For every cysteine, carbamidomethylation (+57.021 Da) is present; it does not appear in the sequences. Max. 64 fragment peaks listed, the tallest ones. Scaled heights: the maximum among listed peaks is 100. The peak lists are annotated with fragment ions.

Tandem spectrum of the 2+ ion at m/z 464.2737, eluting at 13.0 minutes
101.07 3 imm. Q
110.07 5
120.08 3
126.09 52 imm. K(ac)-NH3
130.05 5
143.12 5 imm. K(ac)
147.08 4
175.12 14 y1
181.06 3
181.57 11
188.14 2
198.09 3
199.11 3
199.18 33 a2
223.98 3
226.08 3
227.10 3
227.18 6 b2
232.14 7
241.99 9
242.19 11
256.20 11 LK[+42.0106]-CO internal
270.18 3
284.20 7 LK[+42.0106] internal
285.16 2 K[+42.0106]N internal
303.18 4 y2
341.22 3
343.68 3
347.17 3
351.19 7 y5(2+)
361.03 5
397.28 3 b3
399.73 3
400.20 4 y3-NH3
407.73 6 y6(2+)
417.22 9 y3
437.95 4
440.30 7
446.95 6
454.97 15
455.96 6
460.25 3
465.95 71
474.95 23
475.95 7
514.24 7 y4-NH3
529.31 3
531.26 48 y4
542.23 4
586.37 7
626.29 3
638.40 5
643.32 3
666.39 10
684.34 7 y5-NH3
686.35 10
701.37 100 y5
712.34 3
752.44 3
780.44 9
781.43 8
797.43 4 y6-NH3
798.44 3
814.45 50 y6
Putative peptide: ILK[+42.0106]NNQR
Match confidence: 99%
Modified residues: acetylation on K3
Molecular formula: C39H70N14O12
Bonds covered: 6 of 6
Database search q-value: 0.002
Source protein: U3 small nucleolar RNA-associated protein 25 (UTP25, P40498)
Position in protein: 297-303
Protein's organism: Saccharomyces cerevisiae
Residues whose order the peaks leave open: none

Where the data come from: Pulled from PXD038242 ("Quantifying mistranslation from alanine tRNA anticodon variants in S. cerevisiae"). The specimen is from Saccharomyces cerevisiae. The sample: material: cells; medium: medium lacking leucine and uracil. Proteolysis: trypsin. Peptides were fragmented with HCD and the spectra were recorded on Orbitrap Eclipse.